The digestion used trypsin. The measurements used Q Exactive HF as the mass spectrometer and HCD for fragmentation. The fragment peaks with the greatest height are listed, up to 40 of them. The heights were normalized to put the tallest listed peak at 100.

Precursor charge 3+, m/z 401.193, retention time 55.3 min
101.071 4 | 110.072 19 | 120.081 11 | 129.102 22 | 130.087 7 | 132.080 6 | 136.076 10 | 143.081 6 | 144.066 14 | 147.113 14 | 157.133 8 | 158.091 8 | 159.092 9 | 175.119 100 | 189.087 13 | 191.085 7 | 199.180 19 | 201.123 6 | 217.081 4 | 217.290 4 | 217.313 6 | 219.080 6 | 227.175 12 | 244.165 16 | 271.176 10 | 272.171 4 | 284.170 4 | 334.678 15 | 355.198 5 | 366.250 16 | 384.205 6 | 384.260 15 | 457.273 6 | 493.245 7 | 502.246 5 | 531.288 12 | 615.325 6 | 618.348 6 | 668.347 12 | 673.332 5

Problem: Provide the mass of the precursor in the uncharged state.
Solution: Computed: 1200.557 Da. Method: (m/z − 1.00728) × 3.

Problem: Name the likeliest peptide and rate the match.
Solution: DTSMVHELNR, 99%

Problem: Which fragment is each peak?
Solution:
175.12 y1
531.29 y4
668.35 y5
334.68 y5^2
493.25 y8^2
217.08 b2
158.09 y1-NH3
189.09 a2
191.09 int. SM-CO
219.08 int. SM
110.07 immonium H

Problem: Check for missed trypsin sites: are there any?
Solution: Zero.

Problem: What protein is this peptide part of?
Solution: Protein transport protein Sec61 subunit alpha isoform 2 (SEC61A2, Q9H9S3), residues 406 to 415.

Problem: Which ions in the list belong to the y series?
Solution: y1, y4, y5 and y8.